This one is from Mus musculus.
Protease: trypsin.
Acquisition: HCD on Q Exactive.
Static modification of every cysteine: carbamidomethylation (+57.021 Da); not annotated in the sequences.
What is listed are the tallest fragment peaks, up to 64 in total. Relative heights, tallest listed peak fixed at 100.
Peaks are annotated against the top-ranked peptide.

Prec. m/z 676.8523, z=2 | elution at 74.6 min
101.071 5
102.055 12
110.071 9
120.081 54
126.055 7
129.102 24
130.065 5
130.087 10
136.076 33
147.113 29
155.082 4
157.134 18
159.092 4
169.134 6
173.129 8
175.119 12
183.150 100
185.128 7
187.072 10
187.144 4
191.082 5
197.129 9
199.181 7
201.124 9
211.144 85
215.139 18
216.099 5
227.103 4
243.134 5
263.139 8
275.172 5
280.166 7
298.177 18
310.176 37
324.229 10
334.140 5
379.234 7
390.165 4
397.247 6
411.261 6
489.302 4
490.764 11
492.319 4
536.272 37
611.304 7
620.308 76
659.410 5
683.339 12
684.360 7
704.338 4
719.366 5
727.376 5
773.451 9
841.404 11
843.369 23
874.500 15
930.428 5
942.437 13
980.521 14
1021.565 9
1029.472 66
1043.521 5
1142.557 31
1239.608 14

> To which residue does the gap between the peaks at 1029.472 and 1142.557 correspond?
A residue mass of 113.084, that of leucine or isoleucine (L/I), matches the observed gap of 113.085.

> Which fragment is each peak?
y1 +K 147.113 | y2 +Y 310.176 | y4 +PE 536.272 | y5 +F 683.339 | y6 +C 843.369 | y7 +V 942.437 | y8 +S 1029.472 | y9 +L 1142.557 | y10 +P 1239.608 | y10++ 620.308 | b2 +IP 211.144 | b3 +L 324.229 | b4 +S 411.261 | b9 1043.521 | y1-H2O 129.102 | y1-NH3 130.087 | y10-H2O++ 611.304 | b5-H2O 492.319 | a2 183.150 | internal LS-CO 173.129 | internal LS 201.124 | internal PE 227.103 | internal PLS-H2O 280.166 | internal PLS 298.177 | internal PEY 390.165 | internal PLSV 397.247 | imm E 102.055 | imm F 120.081 | imm Y 136.076

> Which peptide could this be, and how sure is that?
  IPLSVCFPEYK (confidence 0.99)